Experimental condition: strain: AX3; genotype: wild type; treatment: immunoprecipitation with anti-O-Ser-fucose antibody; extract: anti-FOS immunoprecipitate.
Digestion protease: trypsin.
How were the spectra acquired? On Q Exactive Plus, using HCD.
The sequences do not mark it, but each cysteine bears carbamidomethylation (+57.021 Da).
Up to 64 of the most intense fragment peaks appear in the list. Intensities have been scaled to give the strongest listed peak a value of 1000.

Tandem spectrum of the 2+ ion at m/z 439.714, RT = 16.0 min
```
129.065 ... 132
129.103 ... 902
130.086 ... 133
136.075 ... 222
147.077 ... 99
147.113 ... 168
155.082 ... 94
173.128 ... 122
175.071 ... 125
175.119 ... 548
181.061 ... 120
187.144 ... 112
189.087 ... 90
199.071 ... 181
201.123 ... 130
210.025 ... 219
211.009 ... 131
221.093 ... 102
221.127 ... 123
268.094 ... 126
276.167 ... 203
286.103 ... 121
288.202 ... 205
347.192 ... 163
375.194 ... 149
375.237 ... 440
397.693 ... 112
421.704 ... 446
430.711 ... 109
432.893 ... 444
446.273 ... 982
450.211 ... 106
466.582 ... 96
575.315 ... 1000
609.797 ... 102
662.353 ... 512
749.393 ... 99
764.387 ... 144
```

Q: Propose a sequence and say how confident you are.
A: [Acetyl]-SSSEAVTR
Assignment confidence: high, 99%
Other possibilities: none in contention

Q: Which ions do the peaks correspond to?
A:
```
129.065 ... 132 [n/a]
129.103 ... 902 [n/a]
130.086 ... 133 [n/a]
136.075 ... 222 [n/a]
147.077 ... 99 [internal-SS-CO]
147.113 ... 168 [n/a]
155.082 ... 94 [n/a]
173.128 ... 122 [internal-VT-CO]
175.071 ... 125 [internal-SS]
175.119 ... 548 [y1]
181.061 ... 120 [n/a]
187.144 ... 112 [n/a]
189.087 ... 90 [a2]
199.071 ... 181 [b2-H2O]
201.123 ... 130 [internal-VT]
210.025 ... 219 [n/a]
211.009 ... 131 [n/a]
221.093 ... 102 [n/a]
221.127 ... 123 [n/a]
268.094 ... 126 [n/a]
276.167 ... 203 [y2]
286.103 ... 121 [b3-H2O]
288.202 ... 205 [n/a]
347.192 ... 163 [n/a]
375.194 ... 149 [y7^2+]
375.237 ... 440 [y3]
397.693 ... 112 [n/a]
421.704 ... 446 [n/a]
430.711 ... 109 [p-H2O^2+]
432.893 ... 444 [n/a]
446.273 ... 982 [y4]
450.211 ... 106 [n/a]
466.582 ... 96 [n/a]
575.315 ... 1000 [y5]
609.797 ... 102 [n/a]
662.353 ... 512 [y6]
749.393 ... 99 [n/a]
764.387 ... 144 [n/a]
```

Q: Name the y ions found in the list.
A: y1, y2, y3, y4, y5, y6 and y7.

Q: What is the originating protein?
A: Large ribosomal subunit protein eL31 (rpl31, Q54XB5), residues 2 to 9.

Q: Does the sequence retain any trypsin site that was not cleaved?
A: The peptide contains none.

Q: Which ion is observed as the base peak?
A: That's y5 at m/z 575.315, in other words the last 5 residues (EAVTR), charge 1+.